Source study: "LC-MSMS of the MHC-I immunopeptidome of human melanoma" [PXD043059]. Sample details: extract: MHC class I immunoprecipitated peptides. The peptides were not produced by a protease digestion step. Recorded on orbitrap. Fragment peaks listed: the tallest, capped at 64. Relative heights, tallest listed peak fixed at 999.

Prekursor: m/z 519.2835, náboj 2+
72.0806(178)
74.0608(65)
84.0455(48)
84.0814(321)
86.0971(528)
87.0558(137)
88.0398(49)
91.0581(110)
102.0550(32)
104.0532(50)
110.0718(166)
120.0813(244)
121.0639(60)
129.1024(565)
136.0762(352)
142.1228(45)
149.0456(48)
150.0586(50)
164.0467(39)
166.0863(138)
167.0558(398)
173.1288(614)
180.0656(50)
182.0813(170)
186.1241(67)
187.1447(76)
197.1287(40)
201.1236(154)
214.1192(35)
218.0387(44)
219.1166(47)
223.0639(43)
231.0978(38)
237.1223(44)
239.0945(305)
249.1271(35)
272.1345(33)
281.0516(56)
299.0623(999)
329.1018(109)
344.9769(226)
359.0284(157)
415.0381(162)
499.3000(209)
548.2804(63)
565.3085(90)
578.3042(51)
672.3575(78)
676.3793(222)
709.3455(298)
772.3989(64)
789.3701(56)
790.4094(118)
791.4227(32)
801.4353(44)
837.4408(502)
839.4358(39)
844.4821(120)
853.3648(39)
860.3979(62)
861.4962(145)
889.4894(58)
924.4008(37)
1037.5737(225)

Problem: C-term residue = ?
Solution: Phenylalanine, F.

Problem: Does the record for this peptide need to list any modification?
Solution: No.

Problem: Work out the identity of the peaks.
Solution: 166.0863 (y1+ +F) | 237.1223 (y2+ +A) | 578.3042 (y5+ +RGQ) | 709.3455 (y6+ +M) | 837.4408 (y7+ +K) | 201.1236 (b2+ +SL) | 801.4353 (b7+) | 173.1288 (a2+) | 84.0455 (Imm-Q-NH3) | 84.0814 (Imm-K-NH3) | 86.0971 (Imm-L/I) | 104.0532 (Imm-M) | 120.0813 (Imm-F)

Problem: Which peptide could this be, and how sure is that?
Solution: SLKMRGQAF
Match confidence: confident

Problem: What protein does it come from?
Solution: U1 small nuclear ribonucleoprotein A (SNRPA, P09012), residues 48 to 56.

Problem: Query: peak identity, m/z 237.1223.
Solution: m/z 237.1223: y2+, the last 2 residues (AF), charge 1+.

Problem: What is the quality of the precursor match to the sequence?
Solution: The calculated value is m/z 519.2817, and the resulting error is +3.5 ppm.

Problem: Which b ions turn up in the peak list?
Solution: b2 and b7.